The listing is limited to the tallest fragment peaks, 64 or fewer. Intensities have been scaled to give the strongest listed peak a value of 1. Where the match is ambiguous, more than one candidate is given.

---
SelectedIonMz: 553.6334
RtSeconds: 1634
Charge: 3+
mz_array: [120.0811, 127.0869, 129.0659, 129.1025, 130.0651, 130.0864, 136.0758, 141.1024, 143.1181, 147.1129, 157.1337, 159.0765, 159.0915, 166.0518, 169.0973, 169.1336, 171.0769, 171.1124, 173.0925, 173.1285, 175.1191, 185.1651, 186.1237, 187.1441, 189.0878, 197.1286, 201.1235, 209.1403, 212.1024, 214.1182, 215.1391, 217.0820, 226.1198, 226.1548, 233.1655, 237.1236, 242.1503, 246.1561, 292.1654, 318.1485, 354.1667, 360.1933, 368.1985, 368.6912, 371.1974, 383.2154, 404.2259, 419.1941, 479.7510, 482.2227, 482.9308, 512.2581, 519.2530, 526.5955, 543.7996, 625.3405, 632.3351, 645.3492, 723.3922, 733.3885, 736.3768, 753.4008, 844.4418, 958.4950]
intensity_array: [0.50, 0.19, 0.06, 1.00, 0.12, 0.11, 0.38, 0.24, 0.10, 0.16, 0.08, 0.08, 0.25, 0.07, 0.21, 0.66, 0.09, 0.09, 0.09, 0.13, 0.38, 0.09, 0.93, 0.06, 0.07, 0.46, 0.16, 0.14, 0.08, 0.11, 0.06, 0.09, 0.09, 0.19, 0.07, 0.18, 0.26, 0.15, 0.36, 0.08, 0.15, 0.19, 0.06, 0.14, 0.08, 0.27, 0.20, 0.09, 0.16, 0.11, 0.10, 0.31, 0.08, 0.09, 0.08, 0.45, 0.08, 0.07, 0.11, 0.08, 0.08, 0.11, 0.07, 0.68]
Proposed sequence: NVPVYKPQTLDTQR
Match confidence: 0.99
Other candidates: n/a
Calculated monoisotopic mass: 1657.8788 Da
Precursor error: -0.2 ppm
Matched intensity: 28%
Bond coverage: 8 of 13
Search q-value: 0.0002
Protein: Choline dehydrogenase, mitochondrial (Chdh, Q8BJ64)
Protein positions: 583-596
Organism: Mus musculus
Precursor neutral mass: 1657.878 Da
Order not shown by the fragments: N1-V2, P3-Y5, P7-Q8, T12-Q13
Peaks accounted for: 175.12 [y1]; 404.23 [y3]; 519.25 [y4]; 632.34 [y5]; 733.39 [y6]; 958.50 [y8]; 479.75 [y8++]; 543.80 [y9++]; 723.39 [y12++]; 214.12 [b2]; 186.12 [a2]; 360.19 [internal-PVY]; 136.08 [imm Y]

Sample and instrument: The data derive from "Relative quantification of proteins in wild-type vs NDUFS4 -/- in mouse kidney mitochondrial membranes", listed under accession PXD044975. Derived from Mus musculus. Sample details: material: kidney mitochondrial membranes; genotype: wild type; health: healthy; time: age 4-5 weeks. The peptides result from digestion with trypsin. For these measurements the instrument was Q Exactive HF and fragmentation was done by HCD.